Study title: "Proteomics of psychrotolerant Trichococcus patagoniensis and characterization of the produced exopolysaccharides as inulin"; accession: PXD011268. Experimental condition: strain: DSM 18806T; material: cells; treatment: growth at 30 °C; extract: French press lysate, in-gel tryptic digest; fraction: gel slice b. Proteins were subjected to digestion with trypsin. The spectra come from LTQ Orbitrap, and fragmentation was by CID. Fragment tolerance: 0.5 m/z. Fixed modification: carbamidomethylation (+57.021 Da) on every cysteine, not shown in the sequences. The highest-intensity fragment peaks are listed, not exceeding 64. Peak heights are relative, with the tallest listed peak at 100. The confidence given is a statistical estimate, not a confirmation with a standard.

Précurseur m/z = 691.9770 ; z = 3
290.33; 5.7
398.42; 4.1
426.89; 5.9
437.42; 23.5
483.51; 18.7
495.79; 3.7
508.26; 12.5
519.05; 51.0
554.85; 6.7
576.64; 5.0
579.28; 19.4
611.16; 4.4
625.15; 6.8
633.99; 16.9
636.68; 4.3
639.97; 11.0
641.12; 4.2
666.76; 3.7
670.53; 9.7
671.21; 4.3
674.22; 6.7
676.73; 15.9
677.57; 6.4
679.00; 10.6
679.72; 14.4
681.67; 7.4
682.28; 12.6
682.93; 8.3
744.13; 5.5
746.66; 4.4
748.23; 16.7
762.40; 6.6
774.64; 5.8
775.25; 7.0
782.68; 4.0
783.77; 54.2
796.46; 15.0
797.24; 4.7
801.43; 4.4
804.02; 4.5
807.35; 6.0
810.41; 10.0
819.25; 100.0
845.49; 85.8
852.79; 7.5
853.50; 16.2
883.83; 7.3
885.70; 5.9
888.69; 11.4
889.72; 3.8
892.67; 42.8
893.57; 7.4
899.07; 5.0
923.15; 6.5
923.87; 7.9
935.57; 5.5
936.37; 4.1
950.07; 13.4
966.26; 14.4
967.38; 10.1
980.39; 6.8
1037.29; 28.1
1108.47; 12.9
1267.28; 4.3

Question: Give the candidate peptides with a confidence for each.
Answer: {"HMNPCGVGIADDIDAAFDR": "99%"}

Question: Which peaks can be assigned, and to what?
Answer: 437.42 -> y3, 483.51 -> b9²⁺, 508.26 -> y4, 519.05 -> y9²⁺ or b10²⁺, 554.85 -> y10²⁺, 576.64 -> b11²⁺, 579.28 -> y5, 639.97 -> y12²⁺, 682.28 -> b13-NH3²⁺ or b13-H2O²⁺, 748.23 -> b14²⁺, 783.77 -> b15²⁺, 796.46 -> b7, 807.35 -> y7, 810.41 -> b16-H2O²⁺, 819.25 -> b16²⁺, 853.50 -> b8, 892.67 -> b17²⁺, 966.26 -> b9, 967.38 -> b9 M+1, 1037.29 -> y9 or b10, 1108.47 -> y10